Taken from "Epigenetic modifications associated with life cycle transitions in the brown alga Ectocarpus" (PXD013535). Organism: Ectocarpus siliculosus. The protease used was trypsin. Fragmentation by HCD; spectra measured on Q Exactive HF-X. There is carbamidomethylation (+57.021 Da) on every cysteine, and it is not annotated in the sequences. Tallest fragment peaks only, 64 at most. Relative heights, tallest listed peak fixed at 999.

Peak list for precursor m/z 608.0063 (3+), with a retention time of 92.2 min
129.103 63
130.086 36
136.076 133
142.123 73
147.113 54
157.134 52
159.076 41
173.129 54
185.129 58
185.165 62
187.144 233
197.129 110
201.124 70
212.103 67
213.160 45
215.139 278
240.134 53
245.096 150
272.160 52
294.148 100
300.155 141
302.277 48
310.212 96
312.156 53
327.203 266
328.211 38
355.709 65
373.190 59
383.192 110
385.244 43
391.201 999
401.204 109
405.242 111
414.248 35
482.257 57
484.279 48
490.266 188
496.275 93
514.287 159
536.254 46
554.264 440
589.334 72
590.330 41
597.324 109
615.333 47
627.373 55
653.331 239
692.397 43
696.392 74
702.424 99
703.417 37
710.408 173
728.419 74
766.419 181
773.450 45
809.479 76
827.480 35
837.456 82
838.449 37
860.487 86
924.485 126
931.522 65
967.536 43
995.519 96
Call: ITLADITVASALVYPM(ox)K 0.99
Modified residues: oxidation on M16; Elemental formula: C83H140N18O25S; Precursor error: +0.7 ppm; Explained intensity: 81%; Bonds covered: 13 of 16; Source protein: Eukaryotic elongation factor-1 B gamma (EEF1Bgamma, D7G6C4); Organism: Ectocarpus siliculosus
Fragment assignments: 129.103: y1-H2O, 130.086: y1-NH3, 136.076: imm. Y, 147.113: y1, 157.134: int(LA-CO), 159.076: int(AS), 173.129: int(TV-CO), 185.129: int(LA), 185.165: int(LV-CO), 187.144: a2, 197.129: b2-H2O, 201.124: int(TV), 213.160: int(LV), 215.139: b2, 245.096: int(PM(ox)), 272.160: int(TVA), 294.148: y2, 300.155: int(LAD), 310.212: b3-H2O, 327.203: y3-CH4SO, 373.190: y3-H2O, 385.244: int(ITVA), 391.201: y3, 401.204: int(TLAD), 490.266: y4-CH4SO, 496.275: b5-H2O, 514.287: b5, 536.254: y4-H2O, 554.264: y4, 589.334: y5-CH4SO, 627.373: b6, 653.331: y5, 710.408: b7-H2O, 728.419: b7, 766.419: y6, 809.479: b8-H2O, 827.480: b8, 837.456: y7, 860.487: y8-CH4SO, 924.485: y8, 931.522: y9-CH4SO, 967.536: b10-H2O, 995.519: y9